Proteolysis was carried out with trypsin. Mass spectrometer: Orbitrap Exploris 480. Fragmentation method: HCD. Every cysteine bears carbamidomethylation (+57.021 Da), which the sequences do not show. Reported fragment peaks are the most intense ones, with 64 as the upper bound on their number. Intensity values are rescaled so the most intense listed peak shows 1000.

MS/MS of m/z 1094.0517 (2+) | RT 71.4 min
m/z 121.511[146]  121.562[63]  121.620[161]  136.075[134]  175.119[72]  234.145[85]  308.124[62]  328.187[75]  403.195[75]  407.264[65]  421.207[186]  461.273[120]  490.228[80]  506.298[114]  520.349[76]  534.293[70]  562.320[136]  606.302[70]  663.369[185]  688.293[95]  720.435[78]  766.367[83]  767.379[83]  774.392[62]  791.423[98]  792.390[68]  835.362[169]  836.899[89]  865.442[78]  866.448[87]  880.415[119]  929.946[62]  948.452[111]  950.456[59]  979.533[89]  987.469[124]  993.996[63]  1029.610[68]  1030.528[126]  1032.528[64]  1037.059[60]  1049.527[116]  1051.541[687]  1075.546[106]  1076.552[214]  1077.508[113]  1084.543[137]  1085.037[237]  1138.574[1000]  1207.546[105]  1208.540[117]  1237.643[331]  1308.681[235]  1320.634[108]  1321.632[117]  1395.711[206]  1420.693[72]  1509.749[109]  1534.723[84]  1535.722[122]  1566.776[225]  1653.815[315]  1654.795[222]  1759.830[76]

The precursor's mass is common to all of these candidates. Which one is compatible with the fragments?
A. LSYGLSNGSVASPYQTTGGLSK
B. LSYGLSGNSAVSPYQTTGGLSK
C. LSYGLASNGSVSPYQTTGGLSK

B
The counts of b and y ions that match are 16 for A, 19 for B and 14 for C.

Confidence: secure, 99%
Labelled peaks: 1138.574 = y11 | 1051.541 = y10 | 1237.643 = y12 | 1653.815 = y17 | 1085.037 = parent-H2O 2+ | 1308.681 = y13 | 1566.776 = y16 | 1395.711 = y14 | 421.207 = b4 | 663.369 = y7 | 562.320 = y6 | 136.075 = immonium Y | 461.273 = y5 | 1049.527 = b11 | 506.298 = a5 | 1509.749 = y15 | 791.423 = y8 | 234.145 = y2 | 490.228 = internal PYQT | 403.195 = b4-H2O | 534.293 = b5 | 792.390 = b8 | 993.996 = y20 2+ | 308.124 = internal SYG | 950.456 = b10